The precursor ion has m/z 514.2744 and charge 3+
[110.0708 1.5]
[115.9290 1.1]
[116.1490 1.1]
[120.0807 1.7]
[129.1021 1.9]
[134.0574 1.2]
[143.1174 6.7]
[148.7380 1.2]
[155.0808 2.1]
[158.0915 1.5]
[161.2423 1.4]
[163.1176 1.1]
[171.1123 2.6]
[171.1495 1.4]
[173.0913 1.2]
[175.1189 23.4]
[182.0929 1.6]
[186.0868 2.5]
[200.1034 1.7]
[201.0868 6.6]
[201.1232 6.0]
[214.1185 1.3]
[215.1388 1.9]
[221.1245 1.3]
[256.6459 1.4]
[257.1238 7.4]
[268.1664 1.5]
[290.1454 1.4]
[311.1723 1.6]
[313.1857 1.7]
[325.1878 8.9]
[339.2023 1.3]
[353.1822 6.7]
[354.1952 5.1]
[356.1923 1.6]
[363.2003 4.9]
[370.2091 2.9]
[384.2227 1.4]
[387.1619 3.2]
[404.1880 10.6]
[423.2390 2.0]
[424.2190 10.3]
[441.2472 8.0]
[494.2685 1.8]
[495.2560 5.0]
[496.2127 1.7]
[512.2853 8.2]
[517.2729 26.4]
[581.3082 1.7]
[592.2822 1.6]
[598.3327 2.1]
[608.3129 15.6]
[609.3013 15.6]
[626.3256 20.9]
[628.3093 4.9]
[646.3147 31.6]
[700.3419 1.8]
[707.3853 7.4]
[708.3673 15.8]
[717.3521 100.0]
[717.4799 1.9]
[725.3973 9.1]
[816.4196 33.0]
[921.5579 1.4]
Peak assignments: 175.1189 y1 +R, 290.1454 y2 +D, 404.1880 y3 +N, 517.2729 y4 +I, 646.3147 y5 +E, 717.3521 y6 +A, 816.4196 y7 +V, 200.1034 b2 +QA, 257.1238 b3 +G, 370.2091 b4 +I, 441.2472 b5 +A, 512.2853 b6 +A, 626.3256 b7 +N, 725.3973 b8 +V, 158.0915 y1-NH3, 387.1619 y3-NH3, 628.3093 y5-H2O, 182.0929 b2-H2O, 353.1822 b4-NH3, 423.2390 b5-H2O, 424.2190 b5-NH3, 494.2685 b6-H2O, 495.2560 b6-NH3, 608.3129 b7-H2O, 609.3013 b7-NH3, 707.3853 b8-H2O, 708.3673 b8-NH3, 598.3327 a7, 143.1174 internal GI-CO, 171.1123 internal GI, 173.0913 internal AE-CO, 186.0868 internal AN, 201.0868 internal AE, 214.1185 internal NV, 313.1857 internal NVV, 356.1923 internal AANV, 384.2227 internal ANVV
Possible identities: {"QAGIAANVVAEINDR": "firm"}
Chemical formula: C64H109N21O23 | Calculated mass: 1539.8005 Da | Matched intensity: 87% | Cleavages seen: 13 of 14 | Observed mass: 1539.801 Da | Residues whose order the peaks leave open: Q1-A2

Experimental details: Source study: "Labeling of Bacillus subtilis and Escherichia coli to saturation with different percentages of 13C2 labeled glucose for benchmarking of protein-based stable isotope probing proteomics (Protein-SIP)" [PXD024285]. Organisms in this study: Escherichia coli and Bacillus subtilis subsp. subtilis 6051-HGW. Sample conditions: strain: ATCC 6051; material: cells; medium: Bacillus minimal medium with glucose; treatment: glucose-2-13C labeling; dose: 0% 13C2 glucose (natural abundance). Peptides were generated by digestion with trypsin. Acquisition details: instrument Q Exactive Plus, fragmentation HCD.